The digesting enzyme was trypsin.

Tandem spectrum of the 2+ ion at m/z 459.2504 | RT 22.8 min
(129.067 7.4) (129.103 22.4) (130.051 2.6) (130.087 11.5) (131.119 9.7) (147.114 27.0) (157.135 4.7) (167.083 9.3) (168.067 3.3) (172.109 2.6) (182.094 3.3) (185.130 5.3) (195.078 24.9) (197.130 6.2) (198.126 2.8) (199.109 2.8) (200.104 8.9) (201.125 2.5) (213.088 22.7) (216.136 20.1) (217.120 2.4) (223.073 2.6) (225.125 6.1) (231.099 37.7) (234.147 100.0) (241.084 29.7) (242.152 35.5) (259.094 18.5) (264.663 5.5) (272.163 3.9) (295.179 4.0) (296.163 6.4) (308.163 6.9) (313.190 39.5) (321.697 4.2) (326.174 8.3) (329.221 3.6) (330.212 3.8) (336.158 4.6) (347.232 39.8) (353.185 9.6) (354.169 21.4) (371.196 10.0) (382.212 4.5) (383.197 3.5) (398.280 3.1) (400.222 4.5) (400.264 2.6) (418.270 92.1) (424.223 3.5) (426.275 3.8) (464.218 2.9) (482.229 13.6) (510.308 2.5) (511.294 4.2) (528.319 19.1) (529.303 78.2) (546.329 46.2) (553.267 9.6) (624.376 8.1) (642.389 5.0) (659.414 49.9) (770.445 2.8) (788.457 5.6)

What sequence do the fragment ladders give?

The precursor's neutral mass is 916.486 Da, given m/z 459.2504 and charge 2+.

y series, reading in from the C-terminus, initial value water plus a proton (19.018):
y1 147.114: +128.096 = K
y2 234.147: +87.033 = S
y3 347.232: +113.085 = L/I
y4 418.270: +71.038 = A
y5 546.329: +128.059 = Q
y6 659.414: +113.085 = L/I
y7 788.457: +129.043 = E
Spacing between the final y ion and MH+: 129.04 = E

Answer: the peptide is EELQALSK, with calculated mass 916.487 Da. Caveat: nothing in these steps tells L from I.

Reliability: confident, 99%
Interpreted peaks:
129.103 → y1-H2O
130.087 → y1-NH3
147.114 → y1
157.135 → int. AL-CO
172.109 → int. QA-CO
185.130 → int. AL
200.104 → int. QA
201.125 → y4-NH3 2+
216.136 → y2-H2O
217.120 → y2-NH3
231.099 → a2
234.147 → y2
241.084 → b2-H2O
242.152 → int. LQ
259.094 → b2
264.663 → y5-H2O 2+
272.163 → int. ALS
313.190 → int. LQA
321.697 → y6-NH3 2+
329.221 → y3-H2O
330.212 → y6 2+
347.232 → y3
353.185 → int. ELQ-H2O
354.169 → b3-H2O
371.196 → int. ELQ
400.222 → int. QALS
418.270 → y4
426.275 → int. LQAL
482.229 → b4-H2O
528.319 → y5-H2O
529.303 → y5-NH3
546.329 → y5
553.267 → b5-H2O
642.389 → y6-NH3
659.414 → y6
770.445 → y7-H2O
788.457 → y7